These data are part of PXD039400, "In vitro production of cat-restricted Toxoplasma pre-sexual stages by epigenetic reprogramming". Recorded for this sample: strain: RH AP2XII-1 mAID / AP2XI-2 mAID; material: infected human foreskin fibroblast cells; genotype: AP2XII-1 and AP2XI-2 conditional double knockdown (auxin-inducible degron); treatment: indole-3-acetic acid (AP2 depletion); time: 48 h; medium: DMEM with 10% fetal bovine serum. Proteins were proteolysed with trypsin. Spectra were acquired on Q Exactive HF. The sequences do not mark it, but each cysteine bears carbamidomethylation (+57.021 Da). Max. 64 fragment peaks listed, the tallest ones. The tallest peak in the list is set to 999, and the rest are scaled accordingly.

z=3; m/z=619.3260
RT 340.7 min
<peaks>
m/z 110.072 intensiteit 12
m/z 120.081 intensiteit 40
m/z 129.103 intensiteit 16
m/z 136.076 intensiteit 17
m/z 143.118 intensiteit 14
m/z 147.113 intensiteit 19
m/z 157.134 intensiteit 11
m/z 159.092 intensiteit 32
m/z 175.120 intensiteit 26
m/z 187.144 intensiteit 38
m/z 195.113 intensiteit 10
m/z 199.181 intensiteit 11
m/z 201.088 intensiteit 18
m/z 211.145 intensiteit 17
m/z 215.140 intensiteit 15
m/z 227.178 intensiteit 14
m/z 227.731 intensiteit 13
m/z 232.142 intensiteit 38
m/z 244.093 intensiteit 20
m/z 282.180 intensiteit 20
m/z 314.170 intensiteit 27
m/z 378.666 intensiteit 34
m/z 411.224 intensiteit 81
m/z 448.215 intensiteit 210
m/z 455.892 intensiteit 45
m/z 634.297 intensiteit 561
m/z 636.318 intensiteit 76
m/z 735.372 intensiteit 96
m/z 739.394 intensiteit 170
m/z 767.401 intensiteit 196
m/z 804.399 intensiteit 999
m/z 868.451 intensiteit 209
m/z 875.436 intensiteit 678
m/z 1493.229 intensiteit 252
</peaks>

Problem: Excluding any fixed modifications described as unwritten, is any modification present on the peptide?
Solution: None to report.

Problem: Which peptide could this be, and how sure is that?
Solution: TLQDPLAELAGLWSEGR [very high, 99%]

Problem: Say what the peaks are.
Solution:
m/z 159.092: imm W
m/z 175.120: y1
m/z 187.144: a2
m/z 201.088: int. AE
m/z 211.145: int. PL
m/z 215.140: b2
m/z 232.142: y2
m/z 244.093: int. QD
m/z 314.170: int. LAE
m/z 411.224: int. PLAE
m/z 448.215: y4
m/z 634.297: y5
m/z 739.394: b7
m/z 804.399: y7
m/z 868.451: b8
m/z 875.436: y8